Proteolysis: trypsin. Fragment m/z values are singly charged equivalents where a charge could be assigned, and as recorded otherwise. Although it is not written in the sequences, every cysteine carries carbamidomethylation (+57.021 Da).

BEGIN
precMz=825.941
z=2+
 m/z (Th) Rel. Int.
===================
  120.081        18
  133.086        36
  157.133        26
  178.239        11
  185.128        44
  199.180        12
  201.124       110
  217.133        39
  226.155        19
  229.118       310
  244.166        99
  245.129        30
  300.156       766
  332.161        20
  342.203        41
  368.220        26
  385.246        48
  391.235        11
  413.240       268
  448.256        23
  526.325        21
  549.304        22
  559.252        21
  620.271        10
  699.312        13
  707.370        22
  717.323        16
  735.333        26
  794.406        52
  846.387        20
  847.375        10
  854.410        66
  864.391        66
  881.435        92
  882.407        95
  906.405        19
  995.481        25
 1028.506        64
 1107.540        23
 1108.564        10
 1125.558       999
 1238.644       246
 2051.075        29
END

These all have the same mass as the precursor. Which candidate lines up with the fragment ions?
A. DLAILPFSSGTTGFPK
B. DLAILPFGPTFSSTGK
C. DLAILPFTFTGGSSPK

A, sequence DLAILPFSSGTTGFPK.

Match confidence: near certain
Matched peaks: y11 at 1125.558, b3 at 300.156, b2 at 229.118, b4 at 413.240, y12 at 1238.644, a2 at 201.124, y2 at 244.166, y9 at 881.435, y10 at 1028.506, y8 at 794.406, a4 at 385.246, int(LA) at 185.128, int(PF-28) at 217.133, int(PF) at 245.129, int(LA-28) at 157.133, y4 at 448.256, y11-18 at 1107.540, y7 at 707.370, y5 at 549.304, b5 at 526.325, int(PFS) at 332.161, y2-18 at 226.155, Imm-F at 120.081, y3 at 391.235